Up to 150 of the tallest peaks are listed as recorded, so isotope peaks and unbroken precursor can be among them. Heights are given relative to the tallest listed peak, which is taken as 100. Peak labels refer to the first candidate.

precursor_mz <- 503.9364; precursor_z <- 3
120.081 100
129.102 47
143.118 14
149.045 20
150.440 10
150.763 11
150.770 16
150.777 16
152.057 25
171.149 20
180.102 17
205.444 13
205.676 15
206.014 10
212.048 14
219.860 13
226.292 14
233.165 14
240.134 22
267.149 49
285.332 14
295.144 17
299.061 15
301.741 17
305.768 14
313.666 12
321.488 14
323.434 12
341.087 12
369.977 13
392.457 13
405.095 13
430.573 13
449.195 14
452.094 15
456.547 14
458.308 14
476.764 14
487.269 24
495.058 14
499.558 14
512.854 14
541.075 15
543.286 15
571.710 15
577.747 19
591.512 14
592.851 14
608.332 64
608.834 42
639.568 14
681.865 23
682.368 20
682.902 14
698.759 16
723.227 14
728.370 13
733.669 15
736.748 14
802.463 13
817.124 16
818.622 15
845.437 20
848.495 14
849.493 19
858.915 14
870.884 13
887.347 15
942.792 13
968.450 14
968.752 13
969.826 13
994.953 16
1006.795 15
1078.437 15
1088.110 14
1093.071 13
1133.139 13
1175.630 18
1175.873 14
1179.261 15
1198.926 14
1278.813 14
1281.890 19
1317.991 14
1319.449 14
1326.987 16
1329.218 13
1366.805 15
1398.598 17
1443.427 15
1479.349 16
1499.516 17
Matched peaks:
458.308: y4+
845.437: y7+
487.269: y8++
608.332: y10++
681.865: y11++
295.144: b2+
267.149: a2+
120.081: F immonium
608.834: y10++ M+1
682.368: y11++ M+1
Likeliest peptide: FFIEKEEEAVIR
Assignment confidence: probable
Modified residues: none | Molecular formula: C70H108N16O21 | Monoisotopic mass: 1508.7875 Da | Intensity explained: 23% | Cleavages seen: 5 of 11 | Protein: SPX domain-containing protein (CHLRE_07g325950v5, A0A2K3DJJ4) | Residues: 94-105 | Taxon: Chlamydomonas reinhardtii | Order not fixed by the main ion series: I3-E4, A9-R12

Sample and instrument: The sample was sourced from Chlamydomonas reinhardtii. The sample: material: soluble secretome of mating gametes; extract: SDS-PAGE gel slice, tryptic digest. Digest: trypsin. Mass spectrometer used: Orbitrap Fusion.